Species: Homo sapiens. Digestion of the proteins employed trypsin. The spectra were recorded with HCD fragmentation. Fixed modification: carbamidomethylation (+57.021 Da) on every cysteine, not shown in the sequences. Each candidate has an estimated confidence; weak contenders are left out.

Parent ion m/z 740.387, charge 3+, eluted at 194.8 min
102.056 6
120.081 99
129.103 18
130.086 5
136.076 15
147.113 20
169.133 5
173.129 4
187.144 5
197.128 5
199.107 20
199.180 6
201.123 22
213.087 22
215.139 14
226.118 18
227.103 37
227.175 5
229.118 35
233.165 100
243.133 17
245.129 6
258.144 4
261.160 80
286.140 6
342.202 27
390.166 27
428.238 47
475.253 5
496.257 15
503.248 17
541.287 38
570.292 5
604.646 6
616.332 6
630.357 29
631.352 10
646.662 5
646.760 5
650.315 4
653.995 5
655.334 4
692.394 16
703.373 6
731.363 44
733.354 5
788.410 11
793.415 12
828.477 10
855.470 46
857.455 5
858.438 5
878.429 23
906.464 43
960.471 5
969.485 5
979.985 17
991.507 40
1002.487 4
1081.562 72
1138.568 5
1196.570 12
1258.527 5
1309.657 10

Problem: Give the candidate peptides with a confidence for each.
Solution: FLFPEYILDPEPQPTREK [high, 99%]

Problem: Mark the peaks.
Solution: 102.056 (Imm-E), 120.081 (Imm-F), 129.103 (y1-H2O), 130.086 (y1-NH3), 136.076 (Imm-Y), 147.113 (y1), 199.107 (int. PT), 199.180 (int. IL-CO), 201.123 (int. LD-CO), 213.087 (int. DP), 226.118 (int. PQ), 227.103 (int. PE), 227.175 (int. IL), 229.118 (int. LD), 233.165 (a2), 245.129 (int. FP), 258.144 (y2-H2O), 261.160 (b2), 342.202 (int. ILD), 390.166 (int. PEY), 428.238 (y7++), 503.248 (int. PEYI), 541.287 (y9++), 604.646 (y15+++), 616.332 (int. PEYIL), 630.357 (y5), 650.315 (int. PEPQPT), 655.334 (y11++), 703.373 (y12-NH3++), 731.363 (int. PEYILD), 793.415 (y13++), 855.470 (y7), 906.464 (y15++), 979.985 (y16++), 1081.562 (y9), 1138.568 (b9), 1196.570 (y10), 1309.657 (y11)